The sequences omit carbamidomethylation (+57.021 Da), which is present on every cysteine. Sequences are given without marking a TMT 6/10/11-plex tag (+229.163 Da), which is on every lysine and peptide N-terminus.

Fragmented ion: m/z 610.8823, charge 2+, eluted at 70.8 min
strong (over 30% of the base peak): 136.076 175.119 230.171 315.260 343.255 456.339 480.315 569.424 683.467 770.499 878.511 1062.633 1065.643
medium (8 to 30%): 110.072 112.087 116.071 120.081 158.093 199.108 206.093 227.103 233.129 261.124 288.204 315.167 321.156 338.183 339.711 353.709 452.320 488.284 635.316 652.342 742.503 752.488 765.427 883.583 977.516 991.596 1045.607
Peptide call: LIINSLYR (high, 99%)
Precursor mass error: +0.7 ppm
Intensity explained: 64%
Bond coverage: 7 of 7
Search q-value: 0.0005
Annotated peaks:
175.119  y1 +R
338.183  y2 +Y
652.342  y5 +NSL
765.427  y6 +I
878.511  y7 +I
343.255  b1 +L
456.339  b2 +I
569.424  b3 +I
683.467  b4 +N
770.499  b5 +S
883.583  b6 +L
158.093  y1-NH3
321.156  y2-NH3
635.316  y5-NH3
752.488  b5-H2O
315.260  a1
742.503  a5
315.167  internal INS
112.087  imm. R-NH3
136.076  imm. Y
230.171  cleaved tag

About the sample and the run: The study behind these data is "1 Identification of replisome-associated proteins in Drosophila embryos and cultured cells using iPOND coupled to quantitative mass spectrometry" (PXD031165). organism=Drosophila melanogaster. Sample details: extract: iPOND streptavidin pull-down of EdU-labelled nascent chromatin; multiplexed conditions: EdU pulse and thymidine chase replicates. Proteins were proteolysed with trypsin. Precursors were fragmented using HCD.